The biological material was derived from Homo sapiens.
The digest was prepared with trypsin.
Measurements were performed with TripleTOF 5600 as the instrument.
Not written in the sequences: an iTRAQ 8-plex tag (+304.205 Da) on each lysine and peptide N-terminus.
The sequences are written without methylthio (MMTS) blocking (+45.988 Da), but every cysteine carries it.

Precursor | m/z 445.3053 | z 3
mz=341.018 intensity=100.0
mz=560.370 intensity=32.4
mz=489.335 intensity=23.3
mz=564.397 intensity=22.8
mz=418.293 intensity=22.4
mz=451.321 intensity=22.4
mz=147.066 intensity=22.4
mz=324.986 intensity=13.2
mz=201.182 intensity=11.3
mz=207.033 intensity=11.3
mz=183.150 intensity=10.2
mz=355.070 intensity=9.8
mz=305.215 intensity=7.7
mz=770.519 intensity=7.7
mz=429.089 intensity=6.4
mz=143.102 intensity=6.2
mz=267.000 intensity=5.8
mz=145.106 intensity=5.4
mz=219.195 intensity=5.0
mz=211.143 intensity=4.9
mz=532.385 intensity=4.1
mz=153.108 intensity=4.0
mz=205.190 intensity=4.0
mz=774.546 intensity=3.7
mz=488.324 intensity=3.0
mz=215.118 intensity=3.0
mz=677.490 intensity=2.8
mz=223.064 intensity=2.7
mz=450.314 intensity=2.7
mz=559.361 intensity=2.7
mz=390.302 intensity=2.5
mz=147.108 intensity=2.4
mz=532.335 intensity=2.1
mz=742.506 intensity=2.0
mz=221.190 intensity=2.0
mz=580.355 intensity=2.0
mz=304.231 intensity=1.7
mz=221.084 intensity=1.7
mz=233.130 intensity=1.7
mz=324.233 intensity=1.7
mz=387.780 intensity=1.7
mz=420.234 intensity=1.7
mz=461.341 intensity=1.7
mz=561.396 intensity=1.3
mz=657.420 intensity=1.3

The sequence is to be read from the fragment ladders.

The uncharged mass of the precursor at m/z 445.3053 (3+) is 1332.894 Da.

y series, read from the C-terminus, starting from water plus a proton (19.018):
y1 451.321: +432.303 = K(+304.21)
y2 564.397: +113.076 = L/I
y3 677.490: +113.093 = L/I
y4 774.546: +97.056 = P
From the final y ion to the full peptide (MH+): 559.36 = a gap that could be R + V, after taking off the terminal +304.21

b series, read from the N-terminus, beginning at a proton (1.007):
b1 418.293: +417.286 = L/I with the terminal +304.21
b2 489.335: +71.042 = A
b3 560.370: +71.035 = A
b4 657.420: +97.050 = P
b5 770.519: +113.099 = L/I
The last b ion falls 545.37 short of MH+ minus water, which corresponds to a gap that could be K(+304.21) + L/I

The matched sequence, LAAPLLK, has a theoretical mass of 1332.895 Da. Caveat: nothing in these steps tells L from I.

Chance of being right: 98%
Peak labels:
451.32 y1
564.40 y2
677.49 y3
774.55 y4
387.78 y4++
418.29 b1
489.34 b2
560.37 b3
657.42 b4
770.52 b5
390.30 a1
461.34 a2
532.39 a3
305.22 intact tag